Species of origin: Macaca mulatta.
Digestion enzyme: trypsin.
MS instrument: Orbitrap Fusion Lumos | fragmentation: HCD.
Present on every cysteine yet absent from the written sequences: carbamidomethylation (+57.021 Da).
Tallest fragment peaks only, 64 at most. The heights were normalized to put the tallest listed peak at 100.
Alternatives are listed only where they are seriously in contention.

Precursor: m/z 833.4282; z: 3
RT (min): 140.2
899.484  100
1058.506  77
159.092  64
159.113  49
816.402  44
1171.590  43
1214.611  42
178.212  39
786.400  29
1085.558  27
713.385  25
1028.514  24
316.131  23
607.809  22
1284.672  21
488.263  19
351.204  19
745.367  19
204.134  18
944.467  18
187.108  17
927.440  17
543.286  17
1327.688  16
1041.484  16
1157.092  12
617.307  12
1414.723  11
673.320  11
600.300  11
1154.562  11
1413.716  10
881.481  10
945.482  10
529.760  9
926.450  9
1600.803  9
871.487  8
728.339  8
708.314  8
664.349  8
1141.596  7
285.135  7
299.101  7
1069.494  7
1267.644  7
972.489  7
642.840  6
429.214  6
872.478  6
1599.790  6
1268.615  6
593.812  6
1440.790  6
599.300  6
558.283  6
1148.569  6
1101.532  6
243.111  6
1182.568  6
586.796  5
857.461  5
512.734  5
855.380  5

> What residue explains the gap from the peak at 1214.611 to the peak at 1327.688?
For a gap of 113.077, the match is leucine or isoleucine (L/I), with residue mass 113.084.

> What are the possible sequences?
SVGGKEDLIWELLNQAQEHFGK (confidence 99%)

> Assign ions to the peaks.
159.092: imm W, 159.113: a2, 187.108: b2, 204.134: y2, 243.111: internal NQ, 285.135: internal HF, 316.131: internal WE, 351.204: y3, 429.214: internal IWE, 488.263: y4, 529.760: y9++, 543.286: b10++, 558.283: b6, 599.300: y5-H2O, 607.809: b11++, 617.307: y5, 642.840: y11++, 664.349: b12++, 673.320: b7, 728.339: y6-NH3, 745.367: y6, 786.400: b8, 816.402: y7, 871.487: a9, 881.481: b9-H2O, 899.484: b9, 926.450: y8-H2O, 927.440: y8-NH3, 944.467: y8, 1041.484: y9-NH3, 1058.506: y9, 1085.558: b10, 1154.562: y10-NH3, 1171.590: y10, 1214.611: b11, 1267.644: y11-NH3, 1284.672: y11, 1327.688: b12, 1413.716: y12, 1414.723: y12 M+1, 1440.790: b13, 1599.790: y13, 1600.803: y13 M+1

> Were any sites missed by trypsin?
It contains 1, located after K5.

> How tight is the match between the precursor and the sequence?
The calculated m/z comes out at 833.4273, for an error of +1.1 ppm.

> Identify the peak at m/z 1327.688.
For m/z 1327.688, the assignment is b12: the first 12 residues (SVGGKEDLIWEL), charge 1+.